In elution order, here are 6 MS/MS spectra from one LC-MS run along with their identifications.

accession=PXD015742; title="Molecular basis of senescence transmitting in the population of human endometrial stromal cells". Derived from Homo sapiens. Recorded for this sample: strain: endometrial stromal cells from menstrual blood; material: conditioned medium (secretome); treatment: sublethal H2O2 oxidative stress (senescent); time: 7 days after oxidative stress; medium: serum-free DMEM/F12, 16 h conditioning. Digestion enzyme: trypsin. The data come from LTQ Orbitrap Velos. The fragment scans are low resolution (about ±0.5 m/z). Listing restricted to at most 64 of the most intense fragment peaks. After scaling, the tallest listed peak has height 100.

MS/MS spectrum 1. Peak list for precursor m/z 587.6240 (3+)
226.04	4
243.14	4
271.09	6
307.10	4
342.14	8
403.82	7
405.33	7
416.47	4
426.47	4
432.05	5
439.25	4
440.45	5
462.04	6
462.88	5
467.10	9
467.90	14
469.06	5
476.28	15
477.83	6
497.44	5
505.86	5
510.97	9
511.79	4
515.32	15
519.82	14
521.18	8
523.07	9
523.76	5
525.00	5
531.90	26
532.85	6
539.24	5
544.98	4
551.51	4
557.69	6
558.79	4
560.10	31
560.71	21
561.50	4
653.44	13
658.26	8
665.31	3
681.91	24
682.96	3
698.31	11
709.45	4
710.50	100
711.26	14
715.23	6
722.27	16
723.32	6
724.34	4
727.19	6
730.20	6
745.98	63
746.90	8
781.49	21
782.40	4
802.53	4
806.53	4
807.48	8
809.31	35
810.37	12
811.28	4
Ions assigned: y6 = 809.31; y12++ = 653.44; y13++ = 681.91; y14++ = 710.50; y15++ = 745.98; y16++ = 781.49; b4 = 271.09; b5 = 342.14; b10 = 709.45; y6 M+1 = 810.37
Assignment: AGAAAGGPGVSGVC[Carbamidomethyl]VC[Carbamidomethyl]KSR
Confidence: 90%

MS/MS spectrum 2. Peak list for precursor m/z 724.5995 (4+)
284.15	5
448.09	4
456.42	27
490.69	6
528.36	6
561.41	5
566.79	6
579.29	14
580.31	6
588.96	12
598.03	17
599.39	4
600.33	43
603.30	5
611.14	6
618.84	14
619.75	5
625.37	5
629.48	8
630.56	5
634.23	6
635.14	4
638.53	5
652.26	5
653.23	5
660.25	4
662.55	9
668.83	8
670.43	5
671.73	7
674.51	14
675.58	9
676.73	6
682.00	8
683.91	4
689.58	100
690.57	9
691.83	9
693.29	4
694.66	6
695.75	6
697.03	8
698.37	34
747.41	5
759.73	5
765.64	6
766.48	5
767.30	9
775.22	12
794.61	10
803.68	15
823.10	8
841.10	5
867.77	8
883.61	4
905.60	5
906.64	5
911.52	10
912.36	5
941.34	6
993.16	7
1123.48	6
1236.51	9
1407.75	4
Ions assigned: y6 = 528.36; y7 = 629.48; y10 = 911.52; y10++ = 456.42; y13++ = 598.03; y14++ = 662.55; y17++ = 775.22; y18++ = 803.68; b8 = 579.29; b16++ = 674.51; b23++ = 993.16; y18-H2O++ = 794.61; b8-H2O = 561.41; b8 M+1 = 580.31; y10 M+1 = 912.36
Assignment: GPPGAAGAPGPQGFQGPAGEPGEPGQTGPAGAR
Confidence: 90%

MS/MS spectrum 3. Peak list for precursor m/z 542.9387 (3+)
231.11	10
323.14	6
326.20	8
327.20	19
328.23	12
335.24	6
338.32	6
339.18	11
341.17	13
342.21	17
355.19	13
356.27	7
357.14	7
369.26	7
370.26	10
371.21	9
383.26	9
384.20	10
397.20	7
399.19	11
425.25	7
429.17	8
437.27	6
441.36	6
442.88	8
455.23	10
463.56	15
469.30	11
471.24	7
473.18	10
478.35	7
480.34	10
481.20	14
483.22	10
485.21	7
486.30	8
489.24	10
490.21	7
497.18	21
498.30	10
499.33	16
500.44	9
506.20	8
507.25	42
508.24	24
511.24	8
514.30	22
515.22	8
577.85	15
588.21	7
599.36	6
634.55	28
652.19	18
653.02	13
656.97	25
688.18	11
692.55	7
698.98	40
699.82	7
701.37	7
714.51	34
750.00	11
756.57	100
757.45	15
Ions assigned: y2 = 231.11; y4 = 473.18; y5 = 588.21; y6 = 701.37; y12++ = 714.51; y13++ = 750.00; b11++ = 577.85; b12++ = 634.55; b13++ = 698.98; b14++ = 756.57
Assignment: GAAPPKQEFLDIEDP
Confidence: 99%

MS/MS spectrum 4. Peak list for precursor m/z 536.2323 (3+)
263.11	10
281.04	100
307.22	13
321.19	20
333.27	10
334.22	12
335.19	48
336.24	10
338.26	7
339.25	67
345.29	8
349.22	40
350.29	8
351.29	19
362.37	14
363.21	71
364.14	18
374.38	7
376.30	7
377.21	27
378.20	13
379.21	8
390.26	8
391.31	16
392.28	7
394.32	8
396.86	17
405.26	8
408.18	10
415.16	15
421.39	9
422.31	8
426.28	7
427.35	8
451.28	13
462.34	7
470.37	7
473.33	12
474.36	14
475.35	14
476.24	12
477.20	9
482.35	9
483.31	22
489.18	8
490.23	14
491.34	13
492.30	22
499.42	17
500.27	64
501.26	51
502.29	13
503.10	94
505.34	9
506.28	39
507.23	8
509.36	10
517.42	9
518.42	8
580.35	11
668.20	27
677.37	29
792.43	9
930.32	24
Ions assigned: y2 = 338.26; y3 = 451.28; y4 = 580.35; y5 = 677.37; y5++ = 339.25; y6 = 792.43; y6++ = 396.86; y7++ = 470.37; b3 = 345.29; b5 = 668.20; b6++ = 408.18; b7 = 930.32; y2-NH3 = 321.19; b4 or b8-H2O++ = 505.34
Assignment: SQEC[Carbamidomethyl]YFDPELYR
Confidence: 90%

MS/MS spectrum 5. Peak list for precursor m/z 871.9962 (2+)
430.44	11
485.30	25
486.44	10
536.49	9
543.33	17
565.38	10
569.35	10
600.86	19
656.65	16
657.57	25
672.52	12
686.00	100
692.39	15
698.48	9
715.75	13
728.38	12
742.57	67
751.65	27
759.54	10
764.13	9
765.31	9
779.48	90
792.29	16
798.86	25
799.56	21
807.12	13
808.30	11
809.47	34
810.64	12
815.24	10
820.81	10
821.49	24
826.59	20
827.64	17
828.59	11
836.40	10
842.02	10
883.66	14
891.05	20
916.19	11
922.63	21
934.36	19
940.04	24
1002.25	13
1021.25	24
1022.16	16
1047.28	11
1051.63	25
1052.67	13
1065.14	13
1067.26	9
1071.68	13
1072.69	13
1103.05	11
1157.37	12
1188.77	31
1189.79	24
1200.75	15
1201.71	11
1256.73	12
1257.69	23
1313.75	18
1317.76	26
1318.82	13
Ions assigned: y4 = 430.44; y5 = 543.33; y6 = 672.52; y7 = 809.47; y8 = 922.63; y9 = 1051.63; y10 = 1188.77; y11 = 1317.76; y13++ = 751.65; b6 = 692.39; b7 = 821.49; b9 = 1071.68; b10 = 1200.75; b11 = 1313.75; b12++ = 686.00; b13++ or y13-H2O++ = 742.57; y7 M+1 = 810.64; y9 M+1 = 1052.67; y10 M+1 = 1189.79; b10 M+1 = 1201.71; y11 M+1 = 1318.82
Assignment: LQAIEHELHELGLLK
Confidence: 99%

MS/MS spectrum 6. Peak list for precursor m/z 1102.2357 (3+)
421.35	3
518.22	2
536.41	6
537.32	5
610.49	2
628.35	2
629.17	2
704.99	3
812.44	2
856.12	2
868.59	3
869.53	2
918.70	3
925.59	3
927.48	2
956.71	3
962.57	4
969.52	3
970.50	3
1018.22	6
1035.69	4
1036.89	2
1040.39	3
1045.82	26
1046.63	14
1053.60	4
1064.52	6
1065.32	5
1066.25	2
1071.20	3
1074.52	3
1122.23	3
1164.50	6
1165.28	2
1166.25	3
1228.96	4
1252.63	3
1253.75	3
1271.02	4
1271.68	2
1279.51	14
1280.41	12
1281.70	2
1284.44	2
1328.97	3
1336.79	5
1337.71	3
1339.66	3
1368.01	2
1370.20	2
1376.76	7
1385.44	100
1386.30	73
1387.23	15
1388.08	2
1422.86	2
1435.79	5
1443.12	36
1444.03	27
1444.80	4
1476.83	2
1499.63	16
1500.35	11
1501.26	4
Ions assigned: y11 = 969.52; y15++ = 704.99; y18++ = 868.59; y25++ = 1279.51; y26++ = 1336.79; y27++ = 1385.44; y28++ = 1443.12; y29++ = 1499.63; y30+++ = 1045.82; b4 = 421.35; b5 = 536.41; b30-H2O++ = 1500.35
Assignment: IGHLDPDTEYEISVLLTRPGEGGTGSPGPALR
Confidence: 90%